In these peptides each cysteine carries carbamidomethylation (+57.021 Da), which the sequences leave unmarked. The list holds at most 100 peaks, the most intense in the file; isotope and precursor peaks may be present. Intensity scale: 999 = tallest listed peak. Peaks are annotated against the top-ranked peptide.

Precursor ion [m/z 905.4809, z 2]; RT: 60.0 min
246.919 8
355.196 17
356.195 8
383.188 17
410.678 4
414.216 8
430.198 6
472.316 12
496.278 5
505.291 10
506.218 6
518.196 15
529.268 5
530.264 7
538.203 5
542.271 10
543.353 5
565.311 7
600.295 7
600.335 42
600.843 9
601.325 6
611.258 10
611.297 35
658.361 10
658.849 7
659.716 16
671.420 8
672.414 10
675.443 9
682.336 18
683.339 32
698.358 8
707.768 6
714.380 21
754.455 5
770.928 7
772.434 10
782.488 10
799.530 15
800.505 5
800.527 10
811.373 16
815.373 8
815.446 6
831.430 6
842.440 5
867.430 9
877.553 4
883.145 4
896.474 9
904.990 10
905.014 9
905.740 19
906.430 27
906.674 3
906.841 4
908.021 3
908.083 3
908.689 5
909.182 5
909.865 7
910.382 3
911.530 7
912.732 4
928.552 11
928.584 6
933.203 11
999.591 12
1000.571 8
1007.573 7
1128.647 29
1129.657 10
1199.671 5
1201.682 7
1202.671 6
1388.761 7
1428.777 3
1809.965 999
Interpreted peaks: 1809.965: prec; 600.335: y11 2+; 611.297: b6; 1128.647: y10; 714.380: y13 2+; 682.336: b7; 383.188: b4; 355.196: a4; 811.373: b8; 999.591: y9; 472.316: y4; 928.552: y8; 1129.657: y10 M+1; 782.488: y7-NH3; 896.474: prec-H2O 2+; 671.420: y6; 770.928: y14 2+; 911.530: y8-NH3; 496.278: b5; 1199.671: y11; 543.353: y5
Rank 1: (-17.03)-QSAILDAEAEKQAAILR
Confidence in the match: 0.90
Mods: cyclisation to pyroglutamate on the N-terminus; Monoisotopic mass: 1808.9632 Da; Intensity explained: 73%; Cleavages seen: 10 of 16; Observed mass: 1808.947 Da; Stretches of unproven order: Q1-A3, E10-K11, A14-R17

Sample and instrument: The digest was prepared with trypsin.